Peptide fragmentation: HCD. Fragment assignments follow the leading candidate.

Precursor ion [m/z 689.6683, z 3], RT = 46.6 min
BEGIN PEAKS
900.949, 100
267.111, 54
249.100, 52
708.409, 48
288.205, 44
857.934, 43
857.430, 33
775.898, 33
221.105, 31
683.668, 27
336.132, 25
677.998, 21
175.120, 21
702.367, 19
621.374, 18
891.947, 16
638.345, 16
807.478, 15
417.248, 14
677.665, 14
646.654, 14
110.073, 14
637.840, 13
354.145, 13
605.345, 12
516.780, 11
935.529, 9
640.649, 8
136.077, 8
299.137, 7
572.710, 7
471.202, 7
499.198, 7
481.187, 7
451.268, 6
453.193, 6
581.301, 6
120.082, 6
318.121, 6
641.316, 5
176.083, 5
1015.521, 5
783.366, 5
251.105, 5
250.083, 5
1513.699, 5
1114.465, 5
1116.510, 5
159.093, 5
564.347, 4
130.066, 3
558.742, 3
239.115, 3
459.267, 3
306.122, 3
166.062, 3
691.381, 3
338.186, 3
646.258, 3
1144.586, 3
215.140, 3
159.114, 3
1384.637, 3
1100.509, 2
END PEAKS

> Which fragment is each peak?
{"immonium H": 110.073, "immonium F": 120.082, "immonium Y": 136.077, "y1": 175.120, "a2": 239.115, "b2-H2O": 249.100, "int SY": 251.105, "b2": 267.111, "y2": 288.205, "b3-H2O": 336.132, "b3": 354.145, "y3": 417.248, "b4-H2O": 499.198, "y9^2+": 516.780, "y10^2+": 581.301, "y11^2+": 637.840, "y11^2+ isotope": 638.345, "y16^3+": 646.654, "precursor-H2O^3+": 683.668, "y12^2+": 702.367, "y13^2+": 775.898, "y14^2+": 857.430, "y14^2+ isotope": 857.934, "y15-H2O^2+": 891.947, "y15^2+": 900.949, "y9-NH3": 1015.521}

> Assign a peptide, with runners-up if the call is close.
1. EHSYFELESSGLRDEIR (prob. 99%)